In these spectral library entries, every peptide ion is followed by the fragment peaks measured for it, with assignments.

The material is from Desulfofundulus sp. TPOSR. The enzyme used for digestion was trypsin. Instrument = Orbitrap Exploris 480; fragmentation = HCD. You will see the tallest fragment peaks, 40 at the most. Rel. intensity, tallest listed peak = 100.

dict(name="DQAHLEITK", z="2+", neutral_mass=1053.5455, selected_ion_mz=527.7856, mass=[136.076, 129.103, 335.151, 244.094, 720.408, 811.474, 776.405, 694.322, 175.120, 471.238, 110.072, 458.280, 133.062, 740.439, 890.443, 147.113, 248.162, 143.119, 807.405, 519.264, 603.375, 461.756, 830.368, 102.055, 518.773, 575.306, 587.313, 705.358, 859.470, 750.380, 775.399, 510.265, 359.203, 406.240, 278.114, 195.088, 470.746, 513.292, 233.094, 741.407], i=[100, 86, 68, 46, 46, 42, 42, 41, 37, 37, 36, 36, 32, 30, 30, 29, 27, 25, 24, 24, 22, 22, 21, 21, 20, 19, 19, 19, 19, 19, 19, 17, 17, 17, 16, 16, 16, 15, 15, 15], label=["", "y1-18", "", "b2", "", "y7", "", "b6", "", "", "imm(H)", "", "", "y6", "b8-18", "y1", "y2", "", "b7", "precursor-17^2", "y5", "y8-17^2", "", "imm(E)", "precursor-18^2", "", "", "", "", "", "", "", "", "y7^2", "", "", "", "", "", ""])
Reliability: 0.99